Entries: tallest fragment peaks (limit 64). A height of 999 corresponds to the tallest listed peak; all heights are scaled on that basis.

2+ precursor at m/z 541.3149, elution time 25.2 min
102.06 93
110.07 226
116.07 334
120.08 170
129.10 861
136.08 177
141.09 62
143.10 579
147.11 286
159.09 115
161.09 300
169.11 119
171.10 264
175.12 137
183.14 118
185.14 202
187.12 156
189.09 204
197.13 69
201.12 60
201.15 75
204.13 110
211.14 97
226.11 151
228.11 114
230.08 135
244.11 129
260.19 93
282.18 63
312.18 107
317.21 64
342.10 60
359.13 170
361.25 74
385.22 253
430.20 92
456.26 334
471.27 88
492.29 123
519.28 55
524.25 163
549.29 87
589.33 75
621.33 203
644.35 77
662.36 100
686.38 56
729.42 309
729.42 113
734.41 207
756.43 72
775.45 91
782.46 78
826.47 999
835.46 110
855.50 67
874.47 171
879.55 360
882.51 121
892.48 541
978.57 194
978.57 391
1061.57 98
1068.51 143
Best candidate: AALPPLVESGK, 0.75
Measured neutral mass: 1080.615 Da
Peaks accounted for:
147.11 → y1+
204.13 → y2+
519.28 → y5+
729.42 → y7+
826.47 → y8+
129.10 → y1-H2O+
102.06 → imm. E

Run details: Peptides were produced with trypsin as the protease.